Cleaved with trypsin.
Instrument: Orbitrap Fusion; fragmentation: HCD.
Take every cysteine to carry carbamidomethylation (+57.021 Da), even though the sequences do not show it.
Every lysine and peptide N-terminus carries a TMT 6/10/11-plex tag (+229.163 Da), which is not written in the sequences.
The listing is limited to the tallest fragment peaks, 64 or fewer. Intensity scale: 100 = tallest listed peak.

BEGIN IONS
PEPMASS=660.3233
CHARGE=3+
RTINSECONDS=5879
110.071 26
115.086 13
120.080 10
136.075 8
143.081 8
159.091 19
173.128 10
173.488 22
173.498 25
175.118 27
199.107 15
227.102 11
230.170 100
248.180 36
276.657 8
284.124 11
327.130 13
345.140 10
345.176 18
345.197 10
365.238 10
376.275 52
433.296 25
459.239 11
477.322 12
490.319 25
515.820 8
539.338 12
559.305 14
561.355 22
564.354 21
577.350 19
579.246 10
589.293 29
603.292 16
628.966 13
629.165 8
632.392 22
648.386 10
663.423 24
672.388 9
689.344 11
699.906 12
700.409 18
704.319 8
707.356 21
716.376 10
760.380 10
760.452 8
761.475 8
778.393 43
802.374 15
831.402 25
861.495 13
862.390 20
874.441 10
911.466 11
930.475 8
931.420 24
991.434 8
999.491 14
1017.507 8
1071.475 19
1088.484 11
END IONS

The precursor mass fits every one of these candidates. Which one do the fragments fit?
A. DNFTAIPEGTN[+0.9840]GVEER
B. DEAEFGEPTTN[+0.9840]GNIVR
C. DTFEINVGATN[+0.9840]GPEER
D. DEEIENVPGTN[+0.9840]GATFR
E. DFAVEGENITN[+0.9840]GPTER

Answer: A

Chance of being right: 99%
Annotation:
Imm-F: 120.080
y1: 175.118
cleaved tag: 230.170
int PEG: 284.124
b1: 345.197
b2: 459.239
y5: 589.293
b4-H2O: 689.344
y6: 704.319
b4: 707.356
b5-H2O: 760.380
b5: 778.393
y8: 862.390
y9: 991.434
y10: 1088.484